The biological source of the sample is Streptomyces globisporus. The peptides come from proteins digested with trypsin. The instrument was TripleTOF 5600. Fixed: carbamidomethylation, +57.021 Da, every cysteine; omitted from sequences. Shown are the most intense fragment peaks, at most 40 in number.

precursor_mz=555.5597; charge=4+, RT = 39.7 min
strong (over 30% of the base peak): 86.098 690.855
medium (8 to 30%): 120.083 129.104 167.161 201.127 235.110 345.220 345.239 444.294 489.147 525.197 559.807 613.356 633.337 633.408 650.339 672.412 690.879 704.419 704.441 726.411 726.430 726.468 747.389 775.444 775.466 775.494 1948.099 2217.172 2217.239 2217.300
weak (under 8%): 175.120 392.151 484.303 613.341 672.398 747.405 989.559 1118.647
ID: LKELELIDFEDVAASGLTKK
Confidence: fairly high, 90%
Modified residues: none; Molecular formula: C100H167N23O33; Theoretical neutral mass: 2218.2097 Da; Error: +0.0 ppm; Explained intensity: 44%; Backbone bonds with an ion: 8 of 19; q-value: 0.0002; Stretches of unproven order: L1-E5, D11-V12, A14-K20
Annotated peaks:
m/z 704.441: y7
m/z 775.466: y8
m/z 989.559: y10
m/z 559.807: y11 2+
m/z 633.337: y12 2+
m/z 690.855: y13 2+
m/z 747.389: y14 2+
m/z 613.356: b5
m/z 726.430: b6
m/z 86.098: L/I immonium
m/z 120.083: F immonium